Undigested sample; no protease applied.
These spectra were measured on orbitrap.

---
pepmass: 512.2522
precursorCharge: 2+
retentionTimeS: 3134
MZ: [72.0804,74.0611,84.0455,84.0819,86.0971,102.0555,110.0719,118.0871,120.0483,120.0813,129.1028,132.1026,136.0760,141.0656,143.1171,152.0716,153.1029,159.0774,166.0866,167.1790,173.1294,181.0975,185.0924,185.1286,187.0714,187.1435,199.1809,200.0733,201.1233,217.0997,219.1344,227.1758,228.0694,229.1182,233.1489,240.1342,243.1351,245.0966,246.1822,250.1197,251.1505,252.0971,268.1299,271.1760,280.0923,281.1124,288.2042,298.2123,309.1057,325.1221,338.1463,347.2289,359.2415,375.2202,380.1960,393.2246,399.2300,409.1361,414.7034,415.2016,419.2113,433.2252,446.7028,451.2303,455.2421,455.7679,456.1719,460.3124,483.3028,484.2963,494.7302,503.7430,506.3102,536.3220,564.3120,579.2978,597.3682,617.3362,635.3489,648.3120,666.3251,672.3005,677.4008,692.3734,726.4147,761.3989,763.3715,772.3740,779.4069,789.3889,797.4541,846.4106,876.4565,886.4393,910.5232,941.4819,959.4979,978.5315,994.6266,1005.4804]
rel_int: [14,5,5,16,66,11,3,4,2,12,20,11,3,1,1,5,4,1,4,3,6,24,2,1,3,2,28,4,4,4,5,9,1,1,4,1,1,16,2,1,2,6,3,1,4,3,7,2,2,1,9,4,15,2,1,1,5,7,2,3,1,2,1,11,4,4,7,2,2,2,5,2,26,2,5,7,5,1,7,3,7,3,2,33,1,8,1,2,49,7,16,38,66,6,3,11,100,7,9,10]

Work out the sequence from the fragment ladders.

Precursor m/z = 512.2522, charge = 2+, neutral mass = 1022.490 Da.

y fragments, read from the C-terminus, starting with one water and one proton (19.018):
y1 132.1026: +113.0848 = L/I
y2 288.2042: +156.1016 = R
y3 359.2415: +71.0373 = A
y4 506.3102: +147.0687 = F
y5 635.3489: +129.0387 = E
y6 692.3734: +57.0245 = G
y7 779.4069: +87.0335 = S
y8 876.4565: +97.0496 = P
MH+ exceeds the last y ion by 147.04, corresponding to M(+15.99)

Calculated mass 1022.486 Da; matched peptide M[+15.9949]PSGEFARI. These steps cannot tell L from I.

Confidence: firm, 99%
Explained peaks: 84.0455 Imm-E-H2O | 86.0971 Imm-L/I | 102.0555 Imm-E | 120.0483 a1 | 120.0813 Imm-F | 132.1026 y1 | 181.0975 b2-CH4SO | 217.0997 a2 | 245.0966 b2 | 268.1299 b3-CH4SO | 271.1760 y2-NH3 | 288.2042 y2 | 359.2415 y3 | 446.7028 b8 2+ | 503.7430 prec-NH3 2+ | 506.3102 y4 | 617.3362 y5-H2O | 635.3489 y5 | 672.3005 b7-CH4SO | 692.3734 y6 | 761.3989 y7-H2O | 779.4069 y7 | 876.4565 y8
Probably co-isolated: LLAEHIKSL, 2+, precursor 512.31. Ions: 219.1344 y2 | 227.1758 b2 | 298.2123 b3 | 347.2289 y3 | 460.3124 y4 | 564.3120 b5 | 677.4008 b6 | 726.4147 y6 | 797.4541 y7